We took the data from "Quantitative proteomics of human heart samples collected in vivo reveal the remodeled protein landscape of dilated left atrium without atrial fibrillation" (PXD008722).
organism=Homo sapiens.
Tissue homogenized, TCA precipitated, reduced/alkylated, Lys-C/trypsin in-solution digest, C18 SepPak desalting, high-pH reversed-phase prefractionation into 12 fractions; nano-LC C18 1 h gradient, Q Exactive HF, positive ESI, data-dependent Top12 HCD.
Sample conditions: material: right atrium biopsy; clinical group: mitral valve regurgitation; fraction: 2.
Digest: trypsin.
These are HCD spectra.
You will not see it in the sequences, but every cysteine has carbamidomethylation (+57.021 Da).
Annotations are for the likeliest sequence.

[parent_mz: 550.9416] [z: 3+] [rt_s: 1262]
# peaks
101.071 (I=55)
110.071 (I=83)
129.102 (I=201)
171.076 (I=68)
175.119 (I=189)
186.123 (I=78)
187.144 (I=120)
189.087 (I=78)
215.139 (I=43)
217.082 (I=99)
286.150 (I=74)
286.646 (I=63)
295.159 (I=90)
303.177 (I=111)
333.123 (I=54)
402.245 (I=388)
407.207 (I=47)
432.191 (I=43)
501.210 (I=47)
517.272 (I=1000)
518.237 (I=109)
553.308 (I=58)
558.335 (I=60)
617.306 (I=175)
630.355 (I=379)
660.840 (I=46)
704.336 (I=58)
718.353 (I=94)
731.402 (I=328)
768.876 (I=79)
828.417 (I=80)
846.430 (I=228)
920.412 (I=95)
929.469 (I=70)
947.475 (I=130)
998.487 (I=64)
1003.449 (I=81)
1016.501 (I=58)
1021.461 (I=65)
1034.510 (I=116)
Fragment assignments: 175.119 is y1 | 303.177 is y2 | 402.245 is y3 | 517.272 is y4 | 630.355 is y5 | 731.402 is y6 | 846.430 is y7 | 947.475 is y8 | 1034.510 is y9 | 186.123 is b2 | 518.237 is b5 | 617.306 is b6 | 704.336 is b7 | 920.412 is b9 | 1021.461 is b10 | 286.150 is y2-17 | 828.417 is y7-18 | 929.469 is y8-18 | 1016.501 is y9-18 | 501.210 is b5-17 | 553.308 is b6-64 | 1003.449 is b10-18 | 171.076 is ST-18 internal | 187.144 is TL-28 internal | 189.087 is ST internal | 215.139 is TL internal | 217.082 is TD internal | 333.123 is GM(+15.99)Q internal | 432.191 is GM(+15.99)QV internal | 101.071 is imm. Q
ID: GKGM(+15.99)QVSTDTLDVQR
Confidence: secure
Competing matches: n/a
Theoretical neutral mass: 1649.8043 Da; Precursor mass error: -0.8 ppm; Share of listed intensity explained: 84%; Cleavages seen: 11 of 14; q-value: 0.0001; Taxon: Homo sapiens; Neutral mass: 1649.803 Da; Order not fixed by the main ion series: G1-K2, G3-Q5